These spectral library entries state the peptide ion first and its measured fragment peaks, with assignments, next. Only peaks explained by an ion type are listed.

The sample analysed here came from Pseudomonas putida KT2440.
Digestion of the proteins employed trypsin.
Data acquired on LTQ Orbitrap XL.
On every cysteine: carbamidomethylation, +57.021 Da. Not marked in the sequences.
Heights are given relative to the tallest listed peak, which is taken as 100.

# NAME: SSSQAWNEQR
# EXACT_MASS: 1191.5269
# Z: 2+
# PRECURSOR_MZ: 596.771
#mass/charge, RelativeIntensity, label
84.045, 18, imm E-H2O
101.071, 21, imm Q
147.076, 23, a2
159.092, 7, imm W
175.071, 32, b2
175.119, 14, y1
216.097, 40, int. SQ
244.093, 13, b3-H2O
269.123, 3, int. SQA-H2O
287.134, 3, int. SQA
303.178, 15, y2
432.221, 15, y3
546.261, 55, y4
732.343, 93, y5
803.378, 100, y6
931.436, 4, y7
1018.465, 8, y8
Match confidence: 99%